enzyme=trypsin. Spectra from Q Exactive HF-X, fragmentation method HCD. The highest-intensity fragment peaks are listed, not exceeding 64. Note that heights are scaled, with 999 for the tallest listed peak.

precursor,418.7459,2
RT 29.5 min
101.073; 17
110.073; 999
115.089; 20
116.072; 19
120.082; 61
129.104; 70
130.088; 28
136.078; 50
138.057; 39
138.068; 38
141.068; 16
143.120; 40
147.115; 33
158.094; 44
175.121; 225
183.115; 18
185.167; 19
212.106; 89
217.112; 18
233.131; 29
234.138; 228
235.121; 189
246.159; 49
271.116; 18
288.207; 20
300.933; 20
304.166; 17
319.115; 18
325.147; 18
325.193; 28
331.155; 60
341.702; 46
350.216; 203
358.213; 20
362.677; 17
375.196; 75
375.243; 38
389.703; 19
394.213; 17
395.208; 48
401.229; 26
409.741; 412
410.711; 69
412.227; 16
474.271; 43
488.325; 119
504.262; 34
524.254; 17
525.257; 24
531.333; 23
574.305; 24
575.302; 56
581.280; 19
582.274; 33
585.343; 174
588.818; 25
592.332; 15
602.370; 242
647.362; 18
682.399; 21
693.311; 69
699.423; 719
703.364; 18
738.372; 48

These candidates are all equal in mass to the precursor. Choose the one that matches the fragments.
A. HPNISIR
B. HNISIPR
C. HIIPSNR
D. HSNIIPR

It is A, HPNISIR. Matches (b and y ions) = 7 for A, 3 for B, 3 for C and 3 for D.

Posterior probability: 99%
Ion assignments: 110.07 imm(H), 158.09 y1-17, 175.12 y1, 212.11 internal PN, 217.11 b2-18, 235.12 b2, 288.21 y2, 325.19 internal PNI, 331.16 b3-18, 341.70 y6-17^2+, 350.22 y6^2+, 358.21 y3-17, 375.24 y3, 409.74 parent-18^2+, 412.23 internal PNIS, 488.33 y4, 585.34 y5-17, 602.37 y5, 682.40 y6-17, 699.42 y6